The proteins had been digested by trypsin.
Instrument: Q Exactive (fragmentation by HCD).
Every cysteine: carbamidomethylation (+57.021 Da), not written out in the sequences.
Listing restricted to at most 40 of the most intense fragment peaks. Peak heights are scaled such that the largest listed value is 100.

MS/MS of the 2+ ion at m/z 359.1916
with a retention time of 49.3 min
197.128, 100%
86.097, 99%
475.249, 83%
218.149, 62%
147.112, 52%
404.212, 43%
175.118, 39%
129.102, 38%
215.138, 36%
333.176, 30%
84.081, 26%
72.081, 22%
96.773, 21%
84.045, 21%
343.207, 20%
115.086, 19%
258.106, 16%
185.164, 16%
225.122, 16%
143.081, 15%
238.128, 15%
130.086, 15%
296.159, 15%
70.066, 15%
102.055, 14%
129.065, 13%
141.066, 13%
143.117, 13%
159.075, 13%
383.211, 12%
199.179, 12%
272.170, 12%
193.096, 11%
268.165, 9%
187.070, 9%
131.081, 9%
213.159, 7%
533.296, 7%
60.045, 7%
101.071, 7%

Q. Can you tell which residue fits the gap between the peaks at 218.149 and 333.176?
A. Observed 115.027, residue mass 115.027, matched to aspartate (D).

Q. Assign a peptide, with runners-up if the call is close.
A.
1) ELAADAK: firm, 99%

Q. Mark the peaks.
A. imm E-H2O (84.045), imm K-NH3 (84.081), imm L/I (86.097), a1 (102.055), internal-AA-CO (115.086), y1-H2O (129.102), y1-NH3 (130.086), internal-AA (143.081), y1 (147.112), internal-AD-CO (159.075), internal-AD (187.070), a2 (215.138), y2 (218.149), b2-H2O (225.122), y5++ (238.128), internal-AAD (258.106), b3-H2O (296.159), y3 (333.176), y4 (404.212), y5 (475.249)